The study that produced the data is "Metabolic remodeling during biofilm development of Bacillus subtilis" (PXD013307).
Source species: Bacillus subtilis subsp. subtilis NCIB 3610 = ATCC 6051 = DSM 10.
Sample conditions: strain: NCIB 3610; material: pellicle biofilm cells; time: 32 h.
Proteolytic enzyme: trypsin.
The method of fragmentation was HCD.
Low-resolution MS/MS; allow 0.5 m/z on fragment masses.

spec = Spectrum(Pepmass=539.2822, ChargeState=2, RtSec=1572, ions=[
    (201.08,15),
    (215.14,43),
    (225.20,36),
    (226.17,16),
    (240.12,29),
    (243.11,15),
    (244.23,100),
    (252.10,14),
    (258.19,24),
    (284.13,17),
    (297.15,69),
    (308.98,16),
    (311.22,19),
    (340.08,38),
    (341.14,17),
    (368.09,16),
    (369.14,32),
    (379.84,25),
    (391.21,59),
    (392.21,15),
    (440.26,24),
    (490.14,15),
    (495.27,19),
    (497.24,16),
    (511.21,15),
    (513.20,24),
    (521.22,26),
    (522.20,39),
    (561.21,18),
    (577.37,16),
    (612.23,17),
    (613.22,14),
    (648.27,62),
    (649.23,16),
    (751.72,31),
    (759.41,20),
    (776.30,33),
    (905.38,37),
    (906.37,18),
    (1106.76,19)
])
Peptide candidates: {"ATEQSAVFPK": "99%"}
Formula: C48H76N12O16
Calculated mass: 1076.5502 Da
Bonds covered: 7 of 9
Source protein: Polyketide synthase PksJ (pksJ, P40806)
Taxon: Bacillus subtilis
Precursor neutral mass: 1076.550 Da
Annotated peaks:
- 244.23: y2
- 284.13: b3-H2O
- 391.21: y3
- 392.21: y3 M+1
- 490.14: y4
- 561.21: y5
- 648.27: y6
- 649.23: y6 M+1
- 759.41: y7-NH3
- 776.30: y7
- 905.38: y8
- 906.37: y8 M+1